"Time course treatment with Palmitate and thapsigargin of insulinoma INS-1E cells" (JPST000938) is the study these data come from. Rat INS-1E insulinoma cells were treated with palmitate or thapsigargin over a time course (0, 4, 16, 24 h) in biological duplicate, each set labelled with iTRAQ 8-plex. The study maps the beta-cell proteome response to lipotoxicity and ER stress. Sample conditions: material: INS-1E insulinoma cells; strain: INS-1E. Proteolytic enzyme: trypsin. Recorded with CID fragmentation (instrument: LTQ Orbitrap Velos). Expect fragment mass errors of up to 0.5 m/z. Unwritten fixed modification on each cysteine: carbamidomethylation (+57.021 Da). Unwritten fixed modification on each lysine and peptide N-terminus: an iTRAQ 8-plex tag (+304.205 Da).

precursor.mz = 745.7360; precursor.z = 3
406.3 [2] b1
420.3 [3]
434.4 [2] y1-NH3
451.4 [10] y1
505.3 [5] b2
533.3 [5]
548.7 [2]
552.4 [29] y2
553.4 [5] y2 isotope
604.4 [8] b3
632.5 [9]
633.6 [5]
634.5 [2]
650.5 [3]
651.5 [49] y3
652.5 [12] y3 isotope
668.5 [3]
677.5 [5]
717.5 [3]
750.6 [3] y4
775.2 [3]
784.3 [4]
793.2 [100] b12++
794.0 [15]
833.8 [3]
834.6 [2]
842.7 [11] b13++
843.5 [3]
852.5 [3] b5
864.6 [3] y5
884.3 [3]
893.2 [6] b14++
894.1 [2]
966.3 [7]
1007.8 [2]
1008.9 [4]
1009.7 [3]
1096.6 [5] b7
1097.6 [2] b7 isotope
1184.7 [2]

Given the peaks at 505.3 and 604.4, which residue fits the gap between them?
The observed gap, 99.1, agrees with the residue mass of valine (V), 99.1.

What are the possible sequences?
TVVTM(ox)DESTSNVVTK (near certain)

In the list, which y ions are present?
y1, y2, y3, y4 and y5.

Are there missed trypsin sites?
None were missed.

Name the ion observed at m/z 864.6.
That's y5 at m/z 864.6, in other words the last 5 residues (NVVTK), charge 1+.

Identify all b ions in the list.
b1, b2, b3, b5, b7, b12, b13 and b14.